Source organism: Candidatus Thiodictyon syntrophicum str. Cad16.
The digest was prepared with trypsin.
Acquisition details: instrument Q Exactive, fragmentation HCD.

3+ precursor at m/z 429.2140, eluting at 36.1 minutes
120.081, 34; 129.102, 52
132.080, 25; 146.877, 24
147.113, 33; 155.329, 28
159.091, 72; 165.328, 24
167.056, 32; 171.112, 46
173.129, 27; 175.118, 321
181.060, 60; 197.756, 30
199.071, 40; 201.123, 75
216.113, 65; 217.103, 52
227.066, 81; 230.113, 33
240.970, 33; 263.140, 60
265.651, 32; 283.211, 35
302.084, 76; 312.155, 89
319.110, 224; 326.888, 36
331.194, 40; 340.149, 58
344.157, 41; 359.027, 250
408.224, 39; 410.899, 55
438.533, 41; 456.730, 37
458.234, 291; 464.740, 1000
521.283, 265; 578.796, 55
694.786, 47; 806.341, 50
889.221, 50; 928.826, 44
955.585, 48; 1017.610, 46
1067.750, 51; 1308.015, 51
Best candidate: EDIAGWRPGER [0.99]
Monoisotopic mass: 1284.6211 Da; Mass error: -0.7 ppm; Backbone bonds with an ion: 5 of 10; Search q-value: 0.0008; Protein: Fumarate hydratase class I (THSYN_24360, A0A2K8UDV4); Residues: 324-334; Species: Candidatus Thiodictyon; Neutral mass: 1284.620 Da
Assigned peaks: 159.09 is immonium W, 175.12 is y1, 227.07 is b2-H2O, 340.15 is b3-H2O, 344.16 is y3-NH3, 458.23 is y4, 464.74 is y8^2+, 521.28 is y9^2+, 578.80 is y10^2+